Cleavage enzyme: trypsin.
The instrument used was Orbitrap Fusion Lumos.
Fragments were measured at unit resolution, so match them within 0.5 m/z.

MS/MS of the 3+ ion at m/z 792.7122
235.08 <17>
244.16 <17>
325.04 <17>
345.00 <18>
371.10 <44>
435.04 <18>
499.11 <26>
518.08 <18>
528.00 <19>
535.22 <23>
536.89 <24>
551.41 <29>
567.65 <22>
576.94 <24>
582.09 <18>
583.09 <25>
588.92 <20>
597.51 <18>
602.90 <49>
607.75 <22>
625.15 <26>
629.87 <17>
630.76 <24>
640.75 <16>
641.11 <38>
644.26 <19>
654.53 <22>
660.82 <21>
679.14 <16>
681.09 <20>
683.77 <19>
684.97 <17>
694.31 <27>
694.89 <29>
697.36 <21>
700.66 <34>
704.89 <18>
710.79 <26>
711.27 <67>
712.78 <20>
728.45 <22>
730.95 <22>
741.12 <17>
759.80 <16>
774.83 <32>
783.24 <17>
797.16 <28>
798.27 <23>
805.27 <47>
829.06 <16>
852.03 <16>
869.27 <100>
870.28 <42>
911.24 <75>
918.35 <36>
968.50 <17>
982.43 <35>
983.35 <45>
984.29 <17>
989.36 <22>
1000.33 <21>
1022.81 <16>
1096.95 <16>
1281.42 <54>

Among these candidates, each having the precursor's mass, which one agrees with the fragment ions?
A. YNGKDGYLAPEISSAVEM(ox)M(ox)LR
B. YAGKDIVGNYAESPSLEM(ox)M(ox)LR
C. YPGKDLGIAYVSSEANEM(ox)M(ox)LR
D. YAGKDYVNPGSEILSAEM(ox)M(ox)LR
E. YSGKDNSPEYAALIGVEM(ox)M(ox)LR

Candidate D.

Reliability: 99%
Ions assigned: y3 +M(ox)LR at 435.04 | y4 +M(ox) at 582.09 | y5 +E at 711.27 | y7 +SA at 869.27 | y8 +L at 982.43 | b2 +YA at 235.08 | b5 +GKD at 535.22 | b7 +YV at 797.16 | b8 +N at 911.24 | b11^2 +PGS at 576.94 | b12 +E at 1281.42 | b12^2 at 641.11 | b5-NH3 at 518.08 | b6-NH3 at 681.09 | b11-H2O^2 at 567.65 | y7 isotope at 870.28